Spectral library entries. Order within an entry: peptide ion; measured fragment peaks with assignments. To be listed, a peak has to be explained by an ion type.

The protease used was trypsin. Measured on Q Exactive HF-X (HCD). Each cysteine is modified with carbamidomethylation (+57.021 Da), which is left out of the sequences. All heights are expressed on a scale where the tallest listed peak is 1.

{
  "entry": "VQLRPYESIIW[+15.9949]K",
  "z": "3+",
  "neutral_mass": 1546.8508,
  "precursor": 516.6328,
  "peakList": [[660.8784,1.00,"y(10)++"],[349.1918,0.65,"y(2)"],[724.9094,0.62,"y(11)++"],[716.3978,0.44,"y(11)-NH3++"],[228.1376,0.37,"b(2)"],[147.1149,0.34,"y(1)"],[331.1812,0.27,"y(2)-H2O"],[129.1042,0.23,"y(1)-H2O"],[211.1107,0.21,"b(2)-NH3"],[462.2777,0.20,"y(3)"],[130.0882,0.18,"y(1)-NH3"],[662.3952,0.14,"y(5)"],[604.3381,0.11,"y(9)++"],[201.1263,0.10,"internal SI"],[1051.5581,0.10,"y(8)"],[173.1307,0.09,"internal SI-CO"],[316.1713,0.08,"internal IW[+15.9949]"],[200.1421,0.07,"a(2)"],[398.2542,0.06,"internal QLR"],[136.0777,0.06,"imm(Y)"],[270.1955,0.05,"internal LR"],[249.1655,0.05,"b(4)++"],[791.4377,0.05,"y(6)"]]
}
Confidence: 0.90

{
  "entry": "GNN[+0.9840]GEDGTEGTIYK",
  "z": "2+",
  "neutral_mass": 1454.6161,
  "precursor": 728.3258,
  "peakList": [[983.4803,1.00,"y(9)"],[868.4540,0.75,"y(8)"],[310.1805,0.73,"y(2)"],[172.0741,0.58,"b(2)"],[1169.5459,0.42,"y(11)"],[147.1149,0.38,"y(1)"],[581.3384,0.35,"y(5)"],[287.1027,0.31,"b(3)"],[710.3876,0.30,"y(6)"],[327.0976,0.27,"b(4)-NH3"],[270.0752,0.25,"b(3)-NH3"],[1112.5256,0.21,"y(10)"],[811.4302,0.20,"y(7)"],[1284.5826,0.20,"y(12)"],[423.2668,0.17,"y(3)"],[302.1030,0.16,"internal N[+0.9840]GE"],[155.0471,0.16,"b(2)-NH3"],[173.0583,0.13,"internal N[+0.9840]G"],[130.0884,0.12,"y(1)-NH3"],[129.1044,0.12,"y(1)-H2O"],[456.1408,0.11,"b(5)-NH3"],[965.4643,0.11,"y(9)-H2O"],[187.0741,0.11,"internal GE"],[230.0801,0.10,"internal NN[+0.9840]"],[417.1315,0.10,"internal N[+0.9840]GED"],[269.0908,0.09,"b(3)-H2O"],[473.1685,0.09,"b(5)"],[455.1583,0.09,"b(5)-H2O"],[326.1132,0.08,"b(4)-H2O"],[344.1239,0.08,"b(4)"],[284.0910,0.07,"internal N[+0.9840]GE-H2O"],[292.1693,0.06,"y(2)-H2O"],[524.3139,0.06,"y(4)"],[136.0777,0.06,"imm(Y)"],[719.3218,0.06,"precursor-H2O++"],[571.1721,0.06,"b(6)-NH3"],[102.0568,0.06,"imm(E)"],[588.1932,0.05,"b(6)"],[570.1845,0.05,"b(6)-H2O"],[1151.5363,0.04,"y(11)-H2O"]]
}
Confidence: 0.98

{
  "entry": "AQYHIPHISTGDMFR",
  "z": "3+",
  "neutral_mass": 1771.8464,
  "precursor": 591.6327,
  "peakList": [[813.3673,1.00,"y(7)"],[1160.5671,0.49,"y(10)"],[200.1059,0.45,"b(2)"],[424.2201,0.43,"b(7)++"],[301.1336,0.40,"internal YH"],[110.0732,0.32,"imm(H)"],[414.2195,0.31,"internal YHI"],[926.4525,0.28,"y(8)"],[726.3338,0.26,"y(6)"],[613.3177,0.24,"b(5)"],[183.0791,0.23,"b(2)-NH3"],[453.2359,0.22,"y(3)"],[580.7879,0.21,"y(10)++"],[235.1226,0.19,"internal PH"],[847.4333,0.18,"b(7)"],[223.1586,0.18,"internal HI-CO"],[251.1538,0.18,"internal HI"],[625.2838,0.14,"y(5)"],[532.2603,0.14,"y(9)++"],[500.2318,0.13,"b(4)"],[175.1216,0.11,"y(1)"],[120.0828,0.11,"imm(F)"],[787.3924,0.10,"y(13)++"],[136.0775,0.10,"imm(Y)"],[525.2617,0.08,"y(13)+++"],[637.3287,0.08,"y(11)++"],[207.1278,0.07,"internal PH-CO"],[585.3223,0.06,"a(5)"],[524.2794,0.06,"b(9)++"],[472.2368,0.06,"a(4)"],[480.7622,0.05,"b(8)++"],[273.1382,0.05,"internal YH-CO"],[795.3508,0.04,"y(7)-H2O"],[660.8287,0.04,"b(12)++"]]
}
Confidence: 0.99

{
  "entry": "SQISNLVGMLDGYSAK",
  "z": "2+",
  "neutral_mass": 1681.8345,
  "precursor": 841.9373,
  "peakList": [[216.1010,1.00,"b(2)"],[941.4521,0.73,"y(9)"],[1040.5211,0.50,"y(10)"],[129.1042,0.27,"y(1)-H2O"],[525.2735,0.26,"y(5)"],[147.1150,0.25,"y(1)"],[1354.6876,0.24,"y(13)"],[329.1871,0.22,"b(3)"],[643.3479,0.15,"b(6)"],[315.1703,0.13,"internal ISN"],[640.2978,0.13,"y(6)"],[1267.6511,0.13,"y(12)"],[753.3881,0.12,"y(7)"],[305.1879,0.12,"y(3)"],[228.1376,0.12,"internal NL"],[1153.6047,0.11,"y(11)"],[130.0887,0.11,"y(1)-NH3"],[1467.7747,0.09,"y(14)"],[626.3233,0.09,"b(6)-NH3"],[512.2518,0.08,"b(5)-H2O"],[884.4305,0.08,"y(8)"],[513.2349,0.08,"b(5)-NH3"],[311.1765,0.07,"b(3)-H2O"],[199.0744,0.07,"b(2)-NH3"],[201.1266,0.07,"y(2)-NH3"]]
}
Confidence: 0.99